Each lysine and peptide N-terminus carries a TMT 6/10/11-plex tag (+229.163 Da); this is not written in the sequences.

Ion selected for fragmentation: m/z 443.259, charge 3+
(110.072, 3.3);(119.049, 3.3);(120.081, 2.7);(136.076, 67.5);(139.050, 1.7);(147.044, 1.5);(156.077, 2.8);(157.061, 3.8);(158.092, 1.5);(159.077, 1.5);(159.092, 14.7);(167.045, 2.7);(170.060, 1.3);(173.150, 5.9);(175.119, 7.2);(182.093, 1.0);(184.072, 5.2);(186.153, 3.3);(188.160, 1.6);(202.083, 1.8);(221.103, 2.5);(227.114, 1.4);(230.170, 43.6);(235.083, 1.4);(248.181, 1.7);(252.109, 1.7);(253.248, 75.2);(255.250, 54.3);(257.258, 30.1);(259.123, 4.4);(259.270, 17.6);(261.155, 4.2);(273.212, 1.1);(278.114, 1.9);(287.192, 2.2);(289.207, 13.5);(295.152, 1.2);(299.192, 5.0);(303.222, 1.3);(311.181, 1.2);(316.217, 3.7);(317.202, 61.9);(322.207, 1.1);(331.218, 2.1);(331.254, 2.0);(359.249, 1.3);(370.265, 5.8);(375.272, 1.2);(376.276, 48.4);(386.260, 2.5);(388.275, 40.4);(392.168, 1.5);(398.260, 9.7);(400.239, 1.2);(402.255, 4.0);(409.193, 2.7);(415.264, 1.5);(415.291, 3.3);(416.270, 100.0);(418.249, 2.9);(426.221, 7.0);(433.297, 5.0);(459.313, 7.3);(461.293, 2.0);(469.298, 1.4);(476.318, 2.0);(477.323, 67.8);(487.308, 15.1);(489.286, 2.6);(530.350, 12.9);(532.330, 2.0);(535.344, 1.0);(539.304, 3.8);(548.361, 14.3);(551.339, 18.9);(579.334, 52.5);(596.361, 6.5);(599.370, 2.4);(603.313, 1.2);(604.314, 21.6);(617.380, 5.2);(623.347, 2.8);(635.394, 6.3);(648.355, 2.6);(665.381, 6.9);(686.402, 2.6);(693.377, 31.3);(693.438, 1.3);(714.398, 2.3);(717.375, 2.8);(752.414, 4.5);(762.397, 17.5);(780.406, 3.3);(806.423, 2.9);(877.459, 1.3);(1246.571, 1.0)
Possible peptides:
- SVYNSATK	0.99
PTMs: only the fixed ones
Explained intensity: 62%
Bonds covered: 7 of 7
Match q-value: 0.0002
Protein match: aminopyrimidine aminohydrolase (KIW84_040874, A0A9D4X6M2)
Location: 19-26
Order not shown by the fragments: none
Marked peaks: 376.28: y1, 477.32: y2, 548.36: y3, 635.39: y4, 317.20: b1, 416.27: b2, 579.33: b3, 693.38: b4, 780.41: b5, 359.25: y1-NH3, 459.31: y2-H2O, 530.35: y3-H2O, 617.38: y4-H2O, 398.26: b2-H2O, 762.40: b5-H2O, 289.21: a1, 388.28: a2, 551.34: a3, 665.38: a4, 752.41: a5, 159.08: int SA, 184.07: int NS-H2O, 202.08: int NS, 278.11: int YN, 136.08: Imm-Y, 230.17: intact tag

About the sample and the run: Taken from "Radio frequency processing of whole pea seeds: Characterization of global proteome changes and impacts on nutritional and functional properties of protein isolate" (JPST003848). Taxon: Lathyrus oleraceus subsp. oleraceus. Sample details: material: seed protein isolate. The digestion used trypsin. Data were collected on Q Exactive.